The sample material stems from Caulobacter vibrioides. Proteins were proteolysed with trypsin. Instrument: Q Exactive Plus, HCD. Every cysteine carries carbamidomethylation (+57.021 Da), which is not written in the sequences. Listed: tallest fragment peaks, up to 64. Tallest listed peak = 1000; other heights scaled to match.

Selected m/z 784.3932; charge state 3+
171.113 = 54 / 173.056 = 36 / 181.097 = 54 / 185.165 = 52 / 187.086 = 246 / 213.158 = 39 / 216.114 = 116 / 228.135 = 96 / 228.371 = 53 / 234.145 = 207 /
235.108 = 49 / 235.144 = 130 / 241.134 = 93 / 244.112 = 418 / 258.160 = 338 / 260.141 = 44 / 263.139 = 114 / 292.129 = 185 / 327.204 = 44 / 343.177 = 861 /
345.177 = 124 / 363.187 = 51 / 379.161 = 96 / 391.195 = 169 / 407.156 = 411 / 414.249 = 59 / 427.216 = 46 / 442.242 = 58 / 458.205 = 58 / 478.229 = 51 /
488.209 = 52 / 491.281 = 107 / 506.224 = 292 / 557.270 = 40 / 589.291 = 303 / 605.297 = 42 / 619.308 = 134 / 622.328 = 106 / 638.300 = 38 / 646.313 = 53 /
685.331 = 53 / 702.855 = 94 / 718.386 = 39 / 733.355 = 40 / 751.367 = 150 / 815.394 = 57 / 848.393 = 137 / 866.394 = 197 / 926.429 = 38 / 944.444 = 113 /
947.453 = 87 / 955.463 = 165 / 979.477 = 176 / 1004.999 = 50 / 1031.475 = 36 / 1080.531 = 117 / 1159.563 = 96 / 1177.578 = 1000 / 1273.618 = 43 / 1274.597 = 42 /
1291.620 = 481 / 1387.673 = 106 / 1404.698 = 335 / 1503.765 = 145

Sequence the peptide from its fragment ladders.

The precursor is at m/z 784.3932, its charge is 3+, and its neutral mass is 2350.158 Da.

y ladder, read from the C-terminal end, beginning with water plus a proton (19.018):
y2 234.145: +215.127 = a gap that may be K + S (this step gives no order)
y3 363.187: +129.042 = E
y4 491.281: +128.094 = K
y5 622.328: +131.047 = M
y6 751.367: +129.039 = E
y7 866.394: +115.027 = D
y8 979.477: +113.083 = L/I
y9 1080.531: +101.054 = T
y10 1177.578: +97.047 = P
y11 1291.620: +114.042 = N
y12 1404.698: +113.078 = L/I
y13 1503.765: +99.067 = V
Whole peptide (MH+) minus the last y ion: 847.40 = a gap (residues unknown)

b series, N-terminal end first, starting from the mass of a proton (1.007):
b(n) 343.177: +342.170 = a gap that may be R + W (this step gives no order)
b(n) 442.242: +99.065 = V
b(n) 557.270: +115.028 = D
b(n) 685.331: +128.061 = a gap that may be Q, or A + G (this step gives no order)
b(n) 848.393: +163.062 = Y
b(n) 947.453: +99.060 = V

Reading, N- to C-terminus: [342.170]VD[128.061]YVLNPTLDEMKE[215.127] (unresolved stretches are given as masses). Read L as L or I.

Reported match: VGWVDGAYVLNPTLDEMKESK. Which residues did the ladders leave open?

342.170: VGW, 342.169 by calculation
128.061: GA, 128.059 by calculation
215.127: SK, 215.127 by calculation
Total: 2350.151 Da calculated, 2350.158 Da from the precursor.

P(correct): 0.99
Labelled peaks:
mz,ion
173.056,DG internal
185.165,VL-CO internal
213.158,VL internal
228.135,LN internal
234.145,y2
235.108,AY internal
235.144,YV-CO internal
260.141,MK internal
263.139,YV internal
292.129,GAY internal
327.204,VLN internal
343.177,b3
345.177,y3-H2O
363.187,y3
391.195,GAYV internal
407.156,DGAY internal
414.249,a4
427.216,PTLD internal
442.242,b4
458.205,GWVD internal
491.281,y4
557.270,b5
589.291,y10++
605.297,y5-NH3
622.328,y5
646.313,y11++
685.331,b7
702.855,y12++
733.355,y6-H2O
751.367,y6
848.393,b8
866.394,y7
947.453,b9
955.463,y17++
979.477,y8
1004.999,y18++
1080.531,y9
1159.563,y10-H2O
1177.578,y10
1273.618,y11-H2O
1274.597,y11-NH3
1291.620,y11
1387.673,y12-NH3
1404.698,y12
1503.765,y13